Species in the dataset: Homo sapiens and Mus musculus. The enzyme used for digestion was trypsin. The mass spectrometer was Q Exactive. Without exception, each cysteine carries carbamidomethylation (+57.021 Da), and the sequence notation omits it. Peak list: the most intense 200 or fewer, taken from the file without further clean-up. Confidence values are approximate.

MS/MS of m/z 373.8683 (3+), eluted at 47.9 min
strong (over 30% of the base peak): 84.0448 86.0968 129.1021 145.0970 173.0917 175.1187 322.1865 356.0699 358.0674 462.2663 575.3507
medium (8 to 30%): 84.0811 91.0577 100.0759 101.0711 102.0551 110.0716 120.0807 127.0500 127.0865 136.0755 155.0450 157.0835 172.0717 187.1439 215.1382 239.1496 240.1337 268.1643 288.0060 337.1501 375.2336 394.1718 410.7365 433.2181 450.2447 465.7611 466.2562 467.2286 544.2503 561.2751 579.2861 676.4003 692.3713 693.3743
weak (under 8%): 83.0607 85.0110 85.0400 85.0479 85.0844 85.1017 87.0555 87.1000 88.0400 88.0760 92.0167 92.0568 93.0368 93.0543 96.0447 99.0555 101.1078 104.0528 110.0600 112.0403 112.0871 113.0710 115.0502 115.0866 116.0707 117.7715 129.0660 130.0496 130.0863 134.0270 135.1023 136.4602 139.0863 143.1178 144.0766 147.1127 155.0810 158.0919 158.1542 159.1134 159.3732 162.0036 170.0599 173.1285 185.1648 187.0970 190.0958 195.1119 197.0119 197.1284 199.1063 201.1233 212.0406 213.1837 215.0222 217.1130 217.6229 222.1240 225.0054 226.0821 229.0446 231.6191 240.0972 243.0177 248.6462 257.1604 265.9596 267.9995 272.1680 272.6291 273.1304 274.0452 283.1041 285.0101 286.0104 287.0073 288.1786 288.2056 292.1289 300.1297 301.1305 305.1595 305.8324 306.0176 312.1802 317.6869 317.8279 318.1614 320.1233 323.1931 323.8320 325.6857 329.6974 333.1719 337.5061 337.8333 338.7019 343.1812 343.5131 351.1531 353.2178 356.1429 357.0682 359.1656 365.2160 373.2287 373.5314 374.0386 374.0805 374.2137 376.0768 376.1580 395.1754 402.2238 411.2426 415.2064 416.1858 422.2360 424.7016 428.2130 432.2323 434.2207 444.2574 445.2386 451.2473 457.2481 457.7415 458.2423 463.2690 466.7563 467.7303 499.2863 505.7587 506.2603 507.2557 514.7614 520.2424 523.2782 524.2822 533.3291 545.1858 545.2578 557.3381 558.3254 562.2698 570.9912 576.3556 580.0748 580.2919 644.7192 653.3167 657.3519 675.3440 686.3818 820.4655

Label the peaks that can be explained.
y1 +R = 175.12 | y2 +F = 322.19 | y3 +Q = 450.24 | y4 +E = 579.29 | y5 +L = 692.37 | y6 +K = 820.47 | y6 2+ = 410.74 | b2 +GN = 172.07 | b3 +Q = 300.13 | y1-NH3 = 158.09 | y2-NH3 = 305.16 | y3-H2O = 432.23 | y3-NH3 = 433.22 | y3-NH3 2+ = 217.11 | y4-H2O = 561.28 | y5-NH3 = 675.34 | y6-NH3 2+ = 402.22 | y7-H2O 2+ = 465.76 | y7-NH3 2+ = 466.26 | y8-NH3 2+ = 523.28 | b2-NH3 = 155.05 | b3-NH3 = 283.10 | b5-NH3 = 524.28 | a2 = 144.08 | internal QKLE = 499.29 | E-H2O immonium = 84.04 | K-NH3 immonium = 84.08 | L/I immonium = 86.10 | N immonium = 87.06 | Q immonium = 101.07 | K immonium = 101.11 | E immonium = 102.06 | R-NH3 immonium = 112.09 | F immonium = 120.08 | L/I immonium isotope = 87.10 | y2 isotope = 323.19 | y3-NH3 isotope = 434.22 | y3 isotope = 451.25 | y7-NH3 2+ isotope = 466.76 | y4 isotope = 580.29 | y5 isotope = 693.37

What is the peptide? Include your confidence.
GNQKLEQFR, secure, 99%

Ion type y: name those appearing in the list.
y1, y2, y3, y4, y5 and y6.